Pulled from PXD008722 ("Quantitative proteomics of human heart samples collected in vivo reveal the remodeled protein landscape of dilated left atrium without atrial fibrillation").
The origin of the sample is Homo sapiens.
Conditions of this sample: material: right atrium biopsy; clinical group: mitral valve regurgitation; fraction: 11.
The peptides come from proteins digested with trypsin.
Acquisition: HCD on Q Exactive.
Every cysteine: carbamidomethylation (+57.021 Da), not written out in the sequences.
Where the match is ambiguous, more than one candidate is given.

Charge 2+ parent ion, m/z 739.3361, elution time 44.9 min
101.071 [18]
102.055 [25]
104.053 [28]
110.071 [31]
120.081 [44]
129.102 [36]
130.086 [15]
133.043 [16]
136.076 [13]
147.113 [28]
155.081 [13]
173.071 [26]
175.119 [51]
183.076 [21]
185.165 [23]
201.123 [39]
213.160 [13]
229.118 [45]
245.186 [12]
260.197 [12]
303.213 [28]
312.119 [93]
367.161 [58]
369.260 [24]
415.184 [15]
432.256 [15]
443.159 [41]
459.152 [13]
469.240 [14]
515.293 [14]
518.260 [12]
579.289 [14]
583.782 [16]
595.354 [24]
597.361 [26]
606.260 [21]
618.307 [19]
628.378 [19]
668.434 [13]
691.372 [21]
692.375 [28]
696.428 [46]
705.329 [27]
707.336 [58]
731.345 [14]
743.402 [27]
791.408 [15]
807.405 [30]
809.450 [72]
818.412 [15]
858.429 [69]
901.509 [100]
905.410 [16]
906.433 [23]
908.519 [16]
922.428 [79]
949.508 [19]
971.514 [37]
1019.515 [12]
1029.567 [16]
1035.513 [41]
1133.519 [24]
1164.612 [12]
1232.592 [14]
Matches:
- [Gln->pyro-Glu]-QAEMLDDLM[Oxidation]EKR (very strong, 99%)
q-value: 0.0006
From protein: Adenylate kinase 2, mitochondrial (AK2, P54819)
Protein positions: 107-118
Protein's organism: Homo sapiens
Peaks accounted for:
101.071 [18] = immonium Q
102.055 [25] = immonium E
104.053 [28] = immonium M
110.071 [31] = none
120.081 [44] = none
129.102 [36] = none
130.086 [15] = none
133.043 [16] = none
136.076 [13] = none
147.113 [28] = none
155.081 [13] = a2
173.071 [26] = none
175.119 [51] = y1
183.076 [21] = b2
185.165 [23] = none
201.123 [39] = none
213.160 [13] = none
229.118 [45] = none
245.186 [12] = none
260.197 [12] = none
303.213 [28] = y2
312.119 [93] = b3
367.161 [58] = none
369.260 [24] = none
415.184 [15] = none
432.256 [15] = y3
443.159 [41] = b4
459.152 [13] = none
469.240 [14] = none
515.293 [14] = y4-CH4SO
518.260 [12] = y8^2
579.289 [14] = y4
583.782 [16] = y9^2
595.354 [24] = none
597.361 [26] = none
606.260 [21] = none
618.307 [19] = none
628.378 [19] = y5-CH4SO
668.434 [13] = none
691.372 [21] = none
692.375 [28] = y5
696.428 [46] = none
705.329 [27] = none
707.336 [58] = p-CH4SO^2
731.345 [14] = none
743.402 [27] = y6-CH4SO
791.408 [15] = none
807.405 [30] = y6
809.450 [72] = none
818.412 [15] = none
858.429 [69] = y7-CH4SO
901.509 [100] = none
905.410 [16] = y7-NH3
906.433 [23] = none
908.519 [16] = none
922.428 [79] = y7
949.508 [19] = none
971.514 [37] = y8-CH4SO
1019.515 [12] = none
1029.567 [16] = none
1035.513 [41] = y8
1133.519 [24] = none
1164.612 [12] = none
1232.592 [14] = none